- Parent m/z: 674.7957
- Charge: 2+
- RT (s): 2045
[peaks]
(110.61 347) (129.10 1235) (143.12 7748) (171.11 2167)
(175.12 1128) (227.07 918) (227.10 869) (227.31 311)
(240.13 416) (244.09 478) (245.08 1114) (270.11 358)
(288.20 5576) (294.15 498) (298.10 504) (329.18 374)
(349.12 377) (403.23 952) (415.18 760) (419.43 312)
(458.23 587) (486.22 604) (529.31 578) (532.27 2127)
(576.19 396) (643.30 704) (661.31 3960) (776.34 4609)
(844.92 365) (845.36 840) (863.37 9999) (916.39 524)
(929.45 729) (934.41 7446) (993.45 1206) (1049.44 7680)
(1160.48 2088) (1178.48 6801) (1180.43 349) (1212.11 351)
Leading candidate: GIEDASDEEDLR (0.99)
Mods: none
Chemical formula: C53H85N15O26
Error: -1.6 ppm
Explained intensity: 86%
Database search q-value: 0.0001
Protein: Protein kinase C and casein kinase substrate in neurons 3 (Pacsin3, A0A8I6AS02)
Residues: 363-374
Protein's organism: Rattus norvegicus
Observed mass: 1347.577 Da
Order not fixed by the main ion series: G1-I2
Peak labels: a2 (143.12), b2 (171.11), y1 (175.12), int. ED-18 (227.07), int. ED (245.08), y2 (288.20), y3 (403.23), b4 (415.18), b5 (486.22), y4 (532.27), y5-18 (643.30), y5 (661.31), y6 (776.34), y7-18 (845.36), y7 (863.37), y8-18 (916.39), y8 (934.41), y9 (1049.44), y10-18 (1160.48), y10 (1178.48)

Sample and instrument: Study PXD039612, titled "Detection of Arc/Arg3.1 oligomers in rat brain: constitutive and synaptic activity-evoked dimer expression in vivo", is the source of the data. Material from Rattus norvegicus was analysed. The study asks whether Arc/Arg3.1 forms oligomers in mammalian brain, using in situ crosslinking, Arc immunoprecipitation and SDS-PAGE. Gel bands matching Arc monomer, dimer or oligomer sizes were excised and analysed by LC-MS/MS to confirm Arc in them. Dentate gyrus tissue after LTP induction in rats was compared with contralateral control tissue by immunoblotting. The digesting enzyme was trypsin. The instrument was Orbitrap Exploris 480, and the fragmentation method was HCD.